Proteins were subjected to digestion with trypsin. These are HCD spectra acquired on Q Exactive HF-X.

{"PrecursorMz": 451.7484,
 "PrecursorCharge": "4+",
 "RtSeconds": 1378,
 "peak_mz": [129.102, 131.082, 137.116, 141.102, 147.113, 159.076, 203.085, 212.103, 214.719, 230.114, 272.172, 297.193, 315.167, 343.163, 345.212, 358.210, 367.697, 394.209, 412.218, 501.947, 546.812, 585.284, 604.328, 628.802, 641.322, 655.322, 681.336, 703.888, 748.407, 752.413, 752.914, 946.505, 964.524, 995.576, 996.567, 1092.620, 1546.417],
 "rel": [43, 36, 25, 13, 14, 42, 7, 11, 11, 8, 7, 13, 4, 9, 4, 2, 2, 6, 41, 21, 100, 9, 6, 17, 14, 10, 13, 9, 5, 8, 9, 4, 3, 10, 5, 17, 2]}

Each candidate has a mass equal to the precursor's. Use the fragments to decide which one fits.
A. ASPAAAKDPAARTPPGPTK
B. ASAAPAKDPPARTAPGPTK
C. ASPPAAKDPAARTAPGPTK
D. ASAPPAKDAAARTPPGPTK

B: ASAAPAKDPPARTAPGPTK. Totals of matched b and y ions: 8 for A, 12 for B, 4 for C and 5 for D.

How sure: 99%
Assigned peaks: 147.113 is y1, 345.212 is y3, 995.576 is y10, 1092.620 is y11, 546.812 is y11 2+, 604.328 is y12 2+, 703.888 is y14 2+, 752.413 is y15 2+, 501.947 is y15 3+, 159.076 is b2, 230.114 is b3, 412.218 is b13 3+, 129.102 is y1-H2O, 212.103 is b3-H2O, 131.082 is a2, 297.193 is int. PAK, 315.167 is int. AKD, 752.914 is y15 2+ M+1